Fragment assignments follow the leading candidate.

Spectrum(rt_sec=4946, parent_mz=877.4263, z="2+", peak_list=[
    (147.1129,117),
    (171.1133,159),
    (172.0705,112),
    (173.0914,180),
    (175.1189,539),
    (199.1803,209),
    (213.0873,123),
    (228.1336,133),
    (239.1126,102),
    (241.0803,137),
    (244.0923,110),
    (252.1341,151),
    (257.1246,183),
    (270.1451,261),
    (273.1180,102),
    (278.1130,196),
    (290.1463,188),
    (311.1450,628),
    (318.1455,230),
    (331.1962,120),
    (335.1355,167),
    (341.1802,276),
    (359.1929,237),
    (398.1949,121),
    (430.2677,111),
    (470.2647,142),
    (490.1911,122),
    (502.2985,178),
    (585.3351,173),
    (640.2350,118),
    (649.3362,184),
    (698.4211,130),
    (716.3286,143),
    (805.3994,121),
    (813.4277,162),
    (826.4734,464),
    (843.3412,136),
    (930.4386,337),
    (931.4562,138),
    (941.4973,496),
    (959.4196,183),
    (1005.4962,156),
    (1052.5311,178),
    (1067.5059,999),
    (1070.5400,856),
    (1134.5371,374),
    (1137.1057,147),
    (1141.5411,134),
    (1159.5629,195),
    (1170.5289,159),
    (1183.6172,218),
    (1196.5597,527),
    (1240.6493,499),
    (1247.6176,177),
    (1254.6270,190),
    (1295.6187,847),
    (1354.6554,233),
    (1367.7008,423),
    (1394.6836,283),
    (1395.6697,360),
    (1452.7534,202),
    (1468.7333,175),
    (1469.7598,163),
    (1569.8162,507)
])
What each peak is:
ion	m/z
y1 +R	175.12
y2 +D	290.15
y4 +VI	502.30
y5 +M[Oxidation]	649.34
y8 +DQL	1005.50
y9 +E	1134.54
y10 +L	1247.62
b2 +AT	173.09
y2-17	273.12
y5-64	585.34
y6-64	698.42
y7-64	826.47
y8-64	941.50
y9-64	1070.54
y11-64	1240.65
b3-18	318.15
b5-17	490.19
Candidates:
1. ATYNGLEDQLM[Oxidation]VIDR: 0.99
PTMs: oxidation on M11
Error: +1.6 ppm
Intensity explained: 31%
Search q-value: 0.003
Neutral mass: 1752.838 Da

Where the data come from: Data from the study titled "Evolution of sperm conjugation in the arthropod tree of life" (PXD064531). Sample details: organism: Cuerna striata; material: spermatostyles (pooled from several males); extract: SDS-PAGE gel slice, in-gel tryptic digest; fraction: gel slice 2. The peptides come from proteins digested with trypsin. Which instrument? Orbitrap Fusion Lumos.